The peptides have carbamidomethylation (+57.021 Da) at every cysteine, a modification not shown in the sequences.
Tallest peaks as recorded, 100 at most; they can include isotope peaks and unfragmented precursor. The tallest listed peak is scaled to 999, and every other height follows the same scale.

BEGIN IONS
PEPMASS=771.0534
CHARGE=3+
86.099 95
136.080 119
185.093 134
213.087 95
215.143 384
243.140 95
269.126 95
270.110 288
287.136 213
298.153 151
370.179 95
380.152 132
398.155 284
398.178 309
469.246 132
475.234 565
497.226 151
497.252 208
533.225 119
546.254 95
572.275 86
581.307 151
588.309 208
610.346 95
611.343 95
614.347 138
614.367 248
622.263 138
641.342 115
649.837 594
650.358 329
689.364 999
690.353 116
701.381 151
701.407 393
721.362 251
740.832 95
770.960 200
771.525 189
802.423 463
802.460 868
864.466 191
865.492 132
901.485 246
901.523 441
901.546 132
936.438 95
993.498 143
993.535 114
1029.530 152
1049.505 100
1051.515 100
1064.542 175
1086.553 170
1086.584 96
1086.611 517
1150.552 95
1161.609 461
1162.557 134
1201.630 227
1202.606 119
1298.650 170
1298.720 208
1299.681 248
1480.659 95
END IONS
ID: AILGSYDSELTPAEYSPQLTR
Confidence: 0.90
Modified residues: none
Molecular formula: C102H159N25O36
Calculated monoisotopic mass: 2310.1380 Da
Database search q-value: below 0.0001
Source protein: Mitotic spindle assembly checkpoint protein MAD1 (MAD1L1, Q9Y6D9)
Residues: 413-433
Measured neutral mass: 2310.138 Da
Order taken from the database: A1-E9, P17-R21
Peak assignments: y5 614.367 | y6 701.407 | y7 864.466 | y8 993.498 | y8^2 497.252 | y9 1064.542 | y10 1161.609 | y10^2 581.307 | b9 936.438 | b10 1049.505 | b11 1150.552 | immonium L/I 86.099

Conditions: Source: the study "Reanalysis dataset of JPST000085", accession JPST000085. Sample organism: Homo sapiens. Deep single-shot proteome profiling of a human induced pluripotent stem cell line using a two-meter monolithic silica C18 capillary column without prefractionation. There are no experimental groups; runs appear to be repeated analyses of three samples. Conditions of this sample: strain: 585A1 induced pluripotent stem cell line; material: cells. The protease here was trypsin. The data come from TripleTOF 5600.